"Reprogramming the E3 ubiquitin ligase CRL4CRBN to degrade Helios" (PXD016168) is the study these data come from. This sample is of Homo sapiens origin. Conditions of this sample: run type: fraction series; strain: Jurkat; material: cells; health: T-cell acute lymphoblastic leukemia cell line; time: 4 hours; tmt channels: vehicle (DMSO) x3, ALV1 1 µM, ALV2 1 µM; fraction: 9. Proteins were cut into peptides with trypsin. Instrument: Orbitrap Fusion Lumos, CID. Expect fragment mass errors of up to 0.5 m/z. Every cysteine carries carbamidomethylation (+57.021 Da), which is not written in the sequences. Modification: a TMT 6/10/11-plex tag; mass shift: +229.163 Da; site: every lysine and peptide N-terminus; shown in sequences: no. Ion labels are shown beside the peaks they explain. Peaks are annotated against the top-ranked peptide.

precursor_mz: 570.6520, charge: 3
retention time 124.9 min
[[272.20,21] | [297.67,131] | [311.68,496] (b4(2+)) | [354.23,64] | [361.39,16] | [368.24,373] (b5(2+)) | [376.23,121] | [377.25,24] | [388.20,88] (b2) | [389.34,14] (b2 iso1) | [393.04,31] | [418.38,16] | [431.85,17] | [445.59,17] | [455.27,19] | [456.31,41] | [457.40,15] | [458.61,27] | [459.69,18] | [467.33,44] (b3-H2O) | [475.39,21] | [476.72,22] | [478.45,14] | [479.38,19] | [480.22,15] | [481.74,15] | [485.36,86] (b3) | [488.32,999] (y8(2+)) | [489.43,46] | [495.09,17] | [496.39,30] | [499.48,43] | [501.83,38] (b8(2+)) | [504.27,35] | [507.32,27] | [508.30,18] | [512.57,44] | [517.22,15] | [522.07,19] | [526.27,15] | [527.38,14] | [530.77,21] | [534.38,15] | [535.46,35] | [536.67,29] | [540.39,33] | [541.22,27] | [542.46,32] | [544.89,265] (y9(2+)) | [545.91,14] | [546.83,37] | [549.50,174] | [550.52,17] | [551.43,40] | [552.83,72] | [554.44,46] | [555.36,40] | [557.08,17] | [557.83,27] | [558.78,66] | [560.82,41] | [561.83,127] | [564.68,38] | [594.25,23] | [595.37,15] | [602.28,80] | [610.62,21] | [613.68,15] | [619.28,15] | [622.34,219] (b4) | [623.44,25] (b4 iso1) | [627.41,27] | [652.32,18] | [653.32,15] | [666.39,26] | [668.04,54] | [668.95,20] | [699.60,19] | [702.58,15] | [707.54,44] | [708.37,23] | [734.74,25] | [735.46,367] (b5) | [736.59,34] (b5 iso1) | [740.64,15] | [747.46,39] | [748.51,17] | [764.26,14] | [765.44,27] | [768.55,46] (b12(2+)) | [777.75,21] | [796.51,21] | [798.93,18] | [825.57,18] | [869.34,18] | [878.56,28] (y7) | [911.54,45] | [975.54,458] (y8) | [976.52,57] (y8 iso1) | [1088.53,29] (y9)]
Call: SAPHLPGLM(+15.99)CLLR
How sure: very strong, 99%
Modifications: oxidation on M9
Chemical formula: C72[13C]4H129N20[15N]O19S2
Theoretical neutral mass: 1708.9320 Da
Matched intensity: 58%
Bonds covered: 7 of 12
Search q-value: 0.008
Protein: Proline-, glutamic acid- and leucine-rich protein 1 (PELP1, Q8IZL8)
Organism: Homo sapiens
Observed mass: 1708.934 Da
Order not fixed by the main ion series: S1-A2, G7-L8, M9-L12